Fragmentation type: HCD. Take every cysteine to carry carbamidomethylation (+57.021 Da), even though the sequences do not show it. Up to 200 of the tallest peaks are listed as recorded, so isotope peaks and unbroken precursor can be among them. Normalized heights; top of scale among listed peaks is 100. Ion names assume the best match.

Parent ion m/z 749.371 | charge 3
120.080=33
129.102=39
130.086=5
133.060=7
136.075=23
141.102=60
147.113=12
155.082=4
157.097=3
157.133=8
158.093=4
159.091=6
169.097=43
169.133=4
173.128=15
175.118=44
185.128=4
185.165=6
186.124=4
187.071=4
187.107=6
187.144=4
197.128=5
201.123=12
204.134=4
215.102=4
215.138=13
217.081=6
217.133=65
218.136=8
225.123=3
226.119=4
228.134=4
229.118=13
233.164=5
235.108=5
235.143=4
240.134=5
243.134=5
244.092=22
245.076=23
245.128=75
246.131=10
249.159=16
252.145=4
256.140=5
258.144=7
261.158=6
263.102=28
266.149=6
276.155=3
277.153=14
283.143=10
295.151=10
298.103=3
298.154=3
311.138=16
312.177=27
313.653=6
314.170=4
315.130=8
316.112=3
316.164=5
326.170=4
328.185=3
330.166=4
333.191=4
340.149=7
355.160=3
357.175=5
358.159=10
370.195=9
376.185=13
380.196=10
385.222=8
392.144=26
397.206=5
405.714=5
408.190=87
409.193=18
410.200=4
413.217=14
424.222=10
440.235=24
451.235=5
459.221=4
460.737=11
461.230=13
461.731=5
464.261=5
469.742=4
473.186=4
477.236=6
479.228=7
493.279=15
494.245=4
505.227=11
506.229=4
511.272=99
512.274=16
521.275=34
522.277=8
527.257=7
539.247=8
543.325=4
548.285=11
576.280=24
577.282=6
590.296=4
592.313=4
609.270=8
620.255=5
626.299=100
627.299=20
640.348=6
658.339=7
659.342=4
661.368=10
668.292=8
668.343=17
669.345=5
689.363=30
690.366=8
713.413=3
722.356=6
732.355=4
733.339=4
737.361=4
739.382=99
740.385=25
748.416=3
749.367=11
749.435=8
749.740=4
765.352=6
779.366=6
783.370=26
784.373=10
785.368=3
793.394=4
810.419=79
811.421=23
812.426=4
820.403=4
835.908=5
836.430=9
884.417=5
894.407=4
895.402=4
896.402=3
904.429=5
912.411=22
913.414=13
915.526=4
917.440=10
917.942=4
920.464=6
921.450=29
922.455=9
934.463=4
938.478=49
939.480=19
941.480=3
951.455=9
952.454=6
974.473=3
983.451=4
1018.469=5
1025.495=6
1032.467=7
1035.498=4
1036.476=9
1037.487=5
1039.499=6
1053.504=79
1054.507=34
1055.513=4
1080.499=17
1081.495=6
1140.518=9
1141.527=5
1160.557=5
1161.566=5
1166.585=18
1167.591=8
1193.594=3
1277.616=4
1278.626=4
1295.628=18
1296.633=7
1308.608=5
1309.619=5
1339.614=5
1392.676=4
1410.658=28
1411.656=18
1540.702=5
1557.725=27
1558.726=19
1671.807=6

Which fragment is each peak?
175.118 = y_1, 312.177 = y_2, 440.235 = y_3, 511.272 = y_4, 256.140 = y_4(2+), 626.299 = y_5, 313.653 = y_5(2+), 739.382 = y_6, 370.195 = y_6(2+), 810.419 = y_7, 405.714 = y_7(2+), 938.478 = y_8, 469.742 = y_8(2+), 1053.504 = y_9, 527.257 = y_9(2+), 1166.585 = y_10, 1295.628 = y_11, 1410.658 = y_12, 1557.725 = y_13, 779.366 = y_13(2+), 835.908 = y_14(2+), 917.440 = y_15(2+), 1039.499 = y_17(2+), 169.097 = b_2, 266.149 = b_3, 413.217 = b_4, 576.280 = b_5, 689.363 = b_6, 836.430 = b_7, 951.455 = b_8, 1080.499 = b_9, 1193.594 = b_10, 1308.608 = b_11, 158.093 = y_1-NH3, 295.151 = y_2-NH3, 494.245 = y_4-NH3, 609.270 = y_5-NH3, 722.356 = y_6-NH3, 793.394 = y_7-NH3, 920.464 = y_8-H2O, 921.450 = y_8-NH3, 460.737 = y_8-H2O(2+), 461.230 = y_8-NH3(2+), 1035.498 = y_9-H2O, 1277.616 = y_11-H2O, 1540.702 = y_13-NH3, 141.102 = a_2, 385.222 = a_4, 548.285 = a_5, 661.368 = a_6, 749.367 = p(3+), 157.133 = internal AL-CO, 185.128 = internal AL, 187.071 = internal DA, 201.123 = internal ID-CO, 215.138 = internal EI-CO, 217.081 = internal DE-CO, 217.133 = internal PF-CO, 225.123 = internal EI-H2O, 229.118 = internal ID, 233.164 = internal LF-CO, 235.108 = internal FD-CO, 243.134 = internal EI, 244.092 = internal DQ, 245.076 = internal DE, 245.128 = internal PF, 249.159 = internal YL-CO, 261.158 = internal LF, 263.102 = internal FD, 277.153 = internal YL, 283.143 = internal FY-CO, 311.138 = internal FY, 315.130 = internal DQA, 316.164 = internal APF, 340.149 = internal DEI-H2O, 357.175 = internal IDQ, 358.159 = internal DEI, 376.185 = internal LFD, 392.144 = internal FDE, 408.190 = internal PFY, 424.222 = internal FYL, 473.186 = internal DEID, 479.228 = internal APFY, 505.227 = internal LFDE, 521.275 = internal PFYL, 539.247 = internal YLFD, 668.343 = internal PFYLF, 783.370 = internal PFYLFD, 120.080 = imm. F, 136.075 = imm. Y, 218.136 = internal PF-CO 13C, 246.131 = internal PF 13C, 409.193 = internal PFY 13C, 410.200 = internal PFY 13C2, 461.731 = y_8-NH3(2+) 13C, 506.229 = internal LFDE 13C, 512.274 = y_4 13C, 522.277 = internal PFYL 13C, 577.282 = b_5 13C, 627.299 = y_5 13C, 669.345 = internal PFYLF 13C, 690.366 = b_6 13C, 740.385 = y_6 13C, 784.373 = internal PFYLFD 13C, 811.421 = y_7 13C, 812.426 = y_7 13C2, 917.942 = y_15(2+) 13C, 922.455 = y_8-NH3 13C, 939.480 = y_8 13C, 952.454 = b_8 13C, 1054.507 = y_9 13C, 1055.513 = y_9 13C2, 1081.495 = b_9 13C, 1167.591 = y_10 13C, 1278.626 = y_11-H2O 13C, 1296.633 = y_11 13C, 1309.619 = b_11 13C, 1411.656 = y_12 13C, 1558.726 = y_13 13C

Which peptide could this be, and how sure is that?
{"PAPFYLFDEIDQALDAQHR": "near certain"}

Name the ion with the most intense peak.
m/z 626.299 is y_5: the last 5 residues (DAQHR), charge 1+.

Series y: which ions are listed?
y1, y2, y3, y4, y5, y6, y7, y8, y9, y10, y11, y12, y13, y14, y15 and y17.